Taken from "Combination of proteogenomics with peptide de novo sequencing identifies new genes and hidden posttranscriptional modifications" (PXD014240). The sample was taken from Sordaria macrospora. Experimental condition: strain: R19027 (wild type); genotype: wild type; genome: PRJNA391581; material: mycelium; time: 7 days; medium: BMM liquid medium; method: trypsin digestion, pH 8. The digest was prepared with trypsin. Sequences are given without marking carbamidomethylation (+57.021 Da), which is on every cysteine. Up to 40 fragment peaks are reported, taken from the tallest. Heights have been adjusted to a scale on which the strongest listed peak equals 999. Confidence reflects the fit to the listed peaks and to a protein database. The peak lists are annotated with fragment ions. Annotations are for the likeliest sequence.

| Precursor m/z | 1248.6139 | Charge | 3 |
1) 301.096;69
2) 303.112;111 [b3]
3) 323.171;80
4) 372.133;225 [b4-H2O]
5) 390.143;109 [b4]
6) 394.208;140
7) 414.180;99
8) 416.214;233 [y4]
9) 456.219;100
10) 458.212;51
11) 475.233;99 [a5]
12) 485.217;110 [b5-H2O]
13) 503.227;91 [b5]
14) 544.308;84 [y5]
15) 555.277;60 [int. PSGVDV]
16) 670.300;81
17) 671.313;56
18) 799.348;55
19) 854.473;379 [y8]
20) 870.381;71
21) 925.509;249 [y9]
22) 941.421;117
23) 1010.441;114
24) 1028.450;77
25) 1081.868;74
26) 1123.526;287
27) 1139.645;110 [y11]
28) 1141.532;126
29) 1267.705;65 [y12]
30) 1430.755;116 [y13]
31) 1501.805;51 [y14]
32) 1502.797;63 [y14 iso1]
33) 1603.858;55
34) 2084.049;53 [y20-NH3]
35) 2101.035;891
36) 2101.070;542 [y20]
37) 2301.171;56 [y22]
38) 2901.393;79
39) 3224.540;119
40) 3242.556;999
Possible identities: {"ACASLPSGVDVDEAASIPCAGLTAYQTIAPNVKPGDK": 0.90}
Elemental formula: C160H259N43O56S2; Monoisotopic mass: 3742.8182 Da; Mass error: +0.4 ppm; Intensity explained: 43%; Bonds covered: 13 of 36; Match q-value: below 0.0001; From protein: Enoyl reductase (ER) domain-containing protein (SMACR_05628, A0A8S8ZIR0); Position in protein: 125-161; Taxon: Sordaria macrospora; Order taken from the database: A1-A3, P6-A15, S16-I17, P18-T23, T27-I28, P30-V32, P34-K37